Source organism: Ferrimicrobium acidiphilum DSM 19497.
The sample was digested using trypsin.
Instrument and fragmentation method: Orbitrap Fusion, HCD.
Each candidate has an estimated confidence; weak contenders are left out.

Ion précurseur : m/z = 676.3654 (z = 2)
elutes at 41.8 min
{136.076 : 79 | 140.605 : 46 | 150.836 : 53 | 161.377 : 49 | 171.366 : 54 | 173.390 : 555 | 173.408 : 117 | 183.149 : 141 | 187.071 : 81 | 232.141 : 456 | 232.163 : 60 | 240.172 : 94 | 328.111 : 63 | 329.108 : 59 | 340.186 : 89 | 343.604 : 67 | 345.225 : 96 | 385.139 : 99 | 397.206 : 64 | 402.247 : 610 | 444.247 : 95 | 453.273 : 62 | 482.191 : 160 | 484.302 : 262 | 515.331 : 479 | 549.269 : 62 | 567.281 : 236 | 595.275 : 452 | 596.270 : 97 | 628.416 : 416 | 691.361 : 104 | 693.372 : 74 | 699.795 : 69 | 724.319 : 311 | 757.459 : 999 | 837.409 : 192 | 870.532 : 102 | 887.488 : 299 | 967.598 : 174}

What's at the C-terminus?
Arginine (R).

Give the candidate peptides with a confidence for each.
[Gln->pyro-Glu]-QSEGPIEIIGIGR
Confidence in the match: 0.99

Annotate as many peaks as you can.
187.071 -> int. EG, 232.141 -> y2, 328.111 -> b3, 340.186 -> int. PIE, 345.225 -> y3, 385.139 -> b4, 397.206 -> int. EGPI, 402.247 -> y4, 453.273 -> int. PIEI, 482.191 -> b5, 484.302 -> y9 2+, 515.331 -> y5, 567.281 -> a6, 595.275 -> b6, 628.416 -> y6, 724.319 -> b7, 757.459 -> y7, 837.409 -> b8, 870.532 -> y8, 967.598 -> y9

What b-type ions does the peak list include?
b3, b4, b5, b6, b7 and b8.

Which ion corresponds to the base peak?
The peak at m/z 757.459 belongs to y7, i.e. the last 7 residues (EIIGIGR), charge 1+.